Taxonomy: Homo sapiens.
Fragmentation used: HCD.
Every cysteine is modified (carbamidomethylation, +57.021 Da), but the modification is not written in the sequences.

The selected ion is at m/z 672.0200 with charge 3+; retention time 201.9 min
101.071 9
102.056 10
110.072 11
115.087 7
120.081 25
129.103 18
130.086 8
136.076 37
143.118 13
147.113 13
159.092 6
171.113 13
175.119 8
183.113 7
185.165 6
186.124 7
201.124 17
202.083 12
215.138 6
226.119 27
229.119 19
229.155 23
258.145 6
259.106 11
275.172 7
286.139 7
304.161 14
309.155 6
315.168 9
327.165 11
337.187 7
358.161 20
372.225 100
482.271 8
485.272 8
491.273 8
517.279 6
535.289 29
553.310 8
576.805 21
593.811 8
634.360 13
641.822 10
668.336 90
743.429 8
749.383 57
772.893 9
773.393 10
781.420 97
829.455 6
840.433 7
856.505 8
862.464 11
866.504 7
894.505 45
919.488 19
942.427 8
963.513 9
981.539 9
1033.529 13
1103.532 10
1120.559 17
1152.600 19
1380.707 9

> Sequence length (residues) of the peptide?
The peptide is 18 residues long.

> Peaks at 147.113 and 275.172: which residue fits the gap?
The two peaks differ by 128.059; this matches glutamine (Q), residue mass 128.059.

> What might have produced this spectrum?
[Gln->pyro-Glu]-QRITADLLSNGIDVYPQK
Reliability: strong

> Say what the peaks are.
imm Q 101.071; y1-H2O 129.103; y1-NH3 130.086; imm Y 136.076; internal GI-CO 143.118; y1 147.113; internal GI 171.113; internal LS-H2O 183.113; internal LS 201.124; internal SN 202.083; internal IT 215.138; internal PQ 226.119; internal DL 229.119; y2-NH3 258.145; internal SNG 259.106; y2 275.172; internal GID 286.139; internal LSN 315.168; y3 372.225; b4 482.271; b9++ 491.273; y4-H2O 517.279; y4 535.289; b5 553.310; b11++ 576.805; y5 634.360; b6 668.336; y6 749.383; b7 781.420; y7 862.464; a8 866.504; b8 894.505; y8 919.488; b9 981.539; y9 1033.529; y10-NH3 1103.532; y10 1120.559; b11 1152.600; b13 1380.707

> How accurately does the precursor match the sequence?
Against the calculated m/z of 672.0250, the error is -7.4 ppm.

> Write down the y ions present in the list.
y1, y2, y3, y4, y5, y6, y7, y8, y9 and y10.

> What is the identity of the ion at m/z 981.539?
The identity of the m/z 981.539 peak is b9: the first 9 residues (QRITADLLS), charge 1+.

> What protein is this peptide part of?
Septin-9 (SEPTIN9, Q9UHD8), residues 459 to 476.